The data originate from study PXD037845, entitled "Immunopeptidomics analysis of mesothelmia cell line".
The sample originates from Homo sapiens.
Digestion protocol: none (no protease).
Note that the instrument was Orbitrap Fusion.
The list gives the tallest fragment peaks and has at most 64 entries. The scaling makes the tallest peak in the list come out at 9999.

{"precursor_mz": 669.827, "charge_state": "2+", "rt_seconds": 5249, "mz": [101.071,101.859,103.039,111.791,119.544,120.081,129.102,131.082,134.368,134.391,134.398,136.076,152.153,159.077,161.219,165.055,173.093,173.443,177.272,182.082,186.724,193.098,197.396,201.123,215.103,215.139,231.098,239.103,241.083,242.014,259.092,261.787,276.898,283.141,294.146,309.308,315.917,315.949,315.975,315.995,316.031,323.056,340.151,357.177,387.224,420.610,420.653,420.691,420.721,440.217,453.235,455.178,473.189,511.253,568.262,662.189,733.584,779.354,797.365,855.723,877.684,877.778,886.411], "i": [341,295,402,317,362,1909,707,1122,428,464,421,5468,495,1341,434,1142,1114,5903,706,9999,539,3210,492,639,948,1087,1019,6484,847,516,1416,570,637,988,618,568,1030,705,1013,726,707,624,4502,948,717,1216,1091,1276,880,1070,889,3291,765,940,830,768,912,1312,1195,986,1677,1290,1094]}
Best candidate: EEVDLQTALTGY (0.99)
PTMs: none
Elemental formula: C58H91N13O23
Calculated monoisotopic mass: 1337.6351 Da
Explained intensity: 53%
Bonds covered: 6 of 11
Source protein: Probable ATP-dependent RNA helicase DDX46 (DDX46, Q7L014)
Protein's organism: Homo sapiens
Precursor neutral mass: 1337.639 Da
Fragment assignments: y1 +Y at 182.08 | y2 +G at 239.10 | y3 +T at 340.15 | y4 +L at 453.24 | b2 +EE at 259.09 | b4 +VD at 473.19 | b8 at 886.41 | b2-H2O at 241.08 | b4-H2O at 455.18 | b5-H2O at 568.26 | b7-H2O at 797.37 | a2 at 231.10 | int. TG-CO at 131.08 | int. TG at 159.08 | int. TA at 173.09 | int. VD at 215.10 | int. LT at 215.14 | int. DLQ at 357.18 | int. TALT at 387.22 | immonium Q at 101.07 | immonium Y at 136.08